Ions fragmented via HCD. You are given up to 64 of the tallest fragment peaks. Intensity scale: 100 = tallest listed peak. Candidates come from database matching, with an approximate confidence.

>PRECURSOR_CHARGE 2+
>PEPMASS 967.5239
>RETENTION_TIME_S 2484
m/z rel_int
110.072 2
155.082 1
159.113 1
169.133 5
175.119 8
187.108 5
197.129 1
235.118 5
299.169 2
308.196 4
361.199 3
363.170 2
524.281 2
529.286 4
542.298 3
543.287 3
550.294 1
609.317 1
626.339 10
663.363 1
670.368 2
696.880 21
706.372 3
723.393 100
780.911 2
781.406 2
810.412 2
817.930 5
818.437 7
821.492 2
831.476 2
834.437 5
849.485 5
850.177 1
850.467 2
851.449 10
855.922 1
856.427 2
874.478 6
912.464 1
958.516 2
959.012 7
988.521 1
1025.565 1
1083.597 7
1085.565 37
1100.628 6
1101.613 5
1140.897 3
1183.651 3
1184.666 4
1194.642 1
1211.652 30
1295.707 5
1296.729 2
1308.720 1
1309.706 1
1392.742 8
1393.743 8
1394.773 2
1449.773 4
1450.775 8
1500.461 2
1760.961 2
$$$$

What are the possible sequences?
#1 SVIGQGPPLPHQPPPAWR, probability 99%

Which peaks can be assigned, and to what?
110.072,imm(H)
155.082,internal-GP
159.113,a2
175.119,y1
187.108,b2
235.118,internal-PH
308.196,internal-PPL
361.199,y2
524.281,b6-H2O
529.286,y4
542.298,b6
543.287,y9(2+)
609.317,y5-NH3
626.339,y5
670.368,internal-PPLPHQ
696.880,y12(2+)
706.372,y6-NH3
723.393,y6
780.911,y14-NH3(2+)
781.406,y14-NH3(2+) M+1
817.930,y15(2+)
818.437,y15(2+) M+1
821.492,a9
831.476,b9-H2O
834.437,y7-NH3
849.485,b9
851.449,y7
874.478,y16(2+)
958.516,p-H2O(2+)
959.012,p-NH3(2+)
988.521,y8
1083.597,b11
1085.565,y9
1194.642,b12-NH3
1211.652,b12
1295.707,y11
1308.720,b13
1392.742,y12
1393.743,y12 M+1
1449.773,y13

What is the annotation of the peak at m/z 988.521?
The ion y8 accounts for m/z 988.521: the last 8 residues (HQPPPAWR), charge 1+.

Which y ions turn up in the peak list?
y1, y2, y4, y5, y6, y7, y8, y9, y11, y12, y13, y15 and y16.